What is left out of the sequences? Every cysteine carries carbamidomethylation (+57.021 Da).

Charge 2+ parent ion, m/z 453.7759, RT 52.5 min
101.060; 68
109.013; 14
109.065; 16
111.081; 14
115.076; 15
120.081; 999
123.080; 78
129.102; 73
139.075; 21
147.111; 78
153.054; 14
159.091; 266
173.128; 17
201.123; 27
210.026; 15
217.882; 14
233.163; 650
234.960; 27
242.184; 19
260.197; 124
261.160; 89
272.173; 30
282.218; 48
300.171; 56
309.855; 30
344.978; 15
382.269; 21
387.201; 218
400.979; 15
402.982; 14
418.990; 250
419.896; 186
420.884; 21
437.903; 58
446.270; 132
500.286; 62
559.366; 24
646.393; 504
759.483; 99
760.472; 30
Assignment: FISLWLK 0.99
Mass error: -0.3 ppm | Share of listed intensity explained: 77% | Bonds covered: 6 of 6 | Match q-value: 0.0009 | Protein's organism: Bacillus subtilis | Measured neutral mass: 905.537 Da
Ions assigned: imm(F) = 120.08 | y1-H2O = 129.10 | y1 = 147.11 | imm(W) = 159.09 | int. IS-CO = 173.13 | int. IS = 201.12 | a2 = 233.16 | y2 = 260.20 | b2 = 261.16 | int. LW = 300.17 | int. SLW = 387.20 | y3 = 446.27 | int. ISLW = 500.29 | y4 = 559.37 | y5 = 646.39 | y6 = 759.48

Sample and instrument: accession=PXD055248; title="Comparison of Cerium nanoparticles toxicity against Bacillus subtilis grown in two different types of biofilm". Source organism: Bacillus subtilis. Conditions of this sample: strain: NCIB3610. Protein cleavage by trypsin. Mass spectrometer: Q Exactive.